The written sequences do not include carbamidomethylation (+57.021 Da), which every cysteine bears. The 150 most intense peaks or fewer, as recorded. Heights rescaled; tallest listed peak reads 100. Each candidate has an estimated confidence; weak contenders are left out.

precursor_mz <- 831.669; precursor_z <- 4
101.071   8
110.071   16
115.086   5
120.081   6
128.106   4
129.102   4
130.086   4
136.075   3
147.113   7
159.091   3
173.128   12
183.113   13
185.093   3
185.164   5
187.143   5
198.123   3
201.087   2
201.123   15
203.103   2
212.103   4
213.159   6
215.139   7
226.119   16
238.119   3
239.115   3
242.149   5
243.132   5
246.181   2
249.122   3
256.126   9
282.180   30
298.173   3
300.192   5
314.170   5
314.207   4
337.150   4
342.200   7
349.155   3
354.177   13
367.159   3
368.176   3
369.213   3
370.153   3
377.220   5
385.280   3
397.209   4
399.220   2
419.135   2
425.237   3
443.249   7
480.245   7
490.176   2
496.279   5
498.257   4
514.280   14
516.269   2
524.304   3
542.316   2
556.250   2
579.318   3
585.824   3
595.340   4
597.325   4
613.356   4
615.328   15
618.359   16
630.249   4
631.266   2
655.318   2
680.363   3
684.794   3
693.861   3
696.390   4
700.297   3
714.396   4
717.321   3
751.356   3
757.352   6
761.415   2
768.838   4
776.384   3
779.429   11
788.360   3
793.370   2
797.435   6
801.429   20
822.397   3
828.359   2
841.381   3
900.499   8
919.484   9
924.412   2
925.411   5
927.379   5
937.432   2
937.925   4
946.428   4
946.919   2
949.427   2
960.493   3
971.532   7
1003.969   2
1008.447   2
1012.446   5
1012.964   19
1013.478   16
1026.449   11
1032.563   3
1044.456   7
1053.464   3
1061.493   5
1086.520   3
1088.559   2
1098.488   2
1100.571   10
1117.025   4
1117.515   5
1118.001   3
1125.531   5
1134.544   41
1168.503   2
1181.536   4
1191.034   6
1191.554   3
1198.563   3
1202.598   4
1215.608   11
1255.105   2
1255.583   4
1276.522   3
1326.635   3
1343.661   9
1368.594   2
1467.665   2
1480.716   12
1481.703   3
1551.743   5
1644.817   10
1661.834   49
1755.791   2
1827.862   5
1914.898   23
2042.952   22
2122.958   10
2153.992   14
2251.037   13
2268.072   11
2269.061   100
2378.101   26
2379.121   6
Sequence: VTVLEATTLQPQQSFEAHQDEAVSVTHMVK (0.99)
Modified residues: none; Molecular formula: C144H231N39O49S; Matched intensity: 54%; Bond coverage: 24 of 29; Neutral mass: 3322.647 Da; Residues the ladder does not order: V1-T2, L4-E5, P11-Q12, F15-E16, S24-V25
Fragment annotation: 147.113 is y1, 246.181 is y2, 377.220 is y3, 514.280 is y4, 615.328 is y5, 801.429 is y7, 900.499 is y8, 971.532 is y9, 1100.571 is y10, 1215.608 is y11, 1343.661 is y12, 1480.716 is y13, 1551.743 is y14, 776.384 is y14^2, 1827.862 is y16, 1914.898 is y17, 2042.952 is y18, 2268.072 is y20, 1134.544 is y20^2, 1198.563 is y21^2, 1255.105 is y22^2, 201.123 is b2, 300.192 is b3, 542.316 is b5, 613.356 is b6, 714.396 is b7, 129.102 is y1-H2O, 130.086 is y1-NH3, 597.325 is y5-H2O, 1326.635 is y12-NH3, 949.427 is y17-NH3^2, 1012.964 is y18-H2O^2, 2153.992 is y19-NH3, 2251.037 is y20-NH3, 1125.531 is y20-H2O^2, 2378.101 is y21-H2O, 183.113 is b2-H2O, 282.180 is b3-H2O, 524.304 is b5-H2O, 595.340 is b6-H2O, 696.390 is b7-H2O, 797.435 is b8-H2O, 173.128 is a2, 185.093 is int. TT-H2O, 185.164 is int. VL-CO, 187.143 is int. TL-CO, 198.123 is int. QP-CO, 201.087 is int. EA, 203.103 is int. TT, 213.159 is int. VL, 215.139 is int. TL, 226.119 is int. QP, 239.115 is int. TH, 242.149 is int. LQ, 243.132 is int. LE, 314.170 is int. LEA, 314.207 is int. TVL, 342.200 is int. VLE, 354.177 is int. QPQ, 368.176 is int. HMV, 370.153 is int. THM, 443.249 is int. TVLE, 717.321 is int. PQQSFE, 101.071 is immonium Q, 110.071 is immonium H, 120.081 is immonium F, 2379.121 is y21-H2O iso1

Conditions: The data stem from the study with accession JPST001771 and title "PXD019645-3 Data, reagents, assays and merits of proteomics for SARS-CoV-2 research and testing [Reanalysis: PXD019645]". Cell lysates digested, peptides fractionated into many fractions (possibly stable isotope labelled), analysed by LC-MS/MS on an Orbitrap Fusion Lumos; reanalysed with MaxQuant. Sample conditions: material: cells. enzyme=trypsin. Instrument = Orbitrap Fusion Lumos.